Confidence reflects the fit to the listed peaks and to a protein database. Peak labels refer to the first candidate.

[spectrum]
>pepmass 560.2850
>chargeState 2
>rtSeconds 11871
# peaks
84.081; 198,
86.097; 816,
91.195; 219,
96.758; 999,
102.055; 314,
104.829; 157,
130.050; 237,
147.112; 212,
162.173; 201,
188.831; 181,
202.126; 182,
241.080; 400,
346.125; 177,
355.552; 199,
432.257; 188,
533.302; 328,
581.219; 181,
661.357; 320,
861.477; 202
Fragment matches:
86.097: imm L/I
241.080: b2-H2O+
533.302: y4+
661.357: y5+
102.055: a1+
130.050: b1+
147.112: y1+
861.477: y7+
84.081: imm K-NH3
432.257: y3+
346.125: b3+
Best candidate: [Acetyl]-SESLQTERK, very high
Mods: acetylation on the N-terminus
Elemental formula: C45H78N14O19
Mass error: -1.2 ppm
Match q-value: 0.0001
Protein match: Acyl-coenzyme A oxidase (TRIADDRAFT_64114, B3S2B5)
Position in protein: 2-10
Observed mass: 1118.555 Da
Residues whose order the peaks leave open: E7-R8

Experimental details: The sample material stems from Trichoplax sp. H2. Sample conditions: material: whole animals. enzyme=trypsin. Peptides were fragmented with HCD and the spectra were recorded on Q Exactive.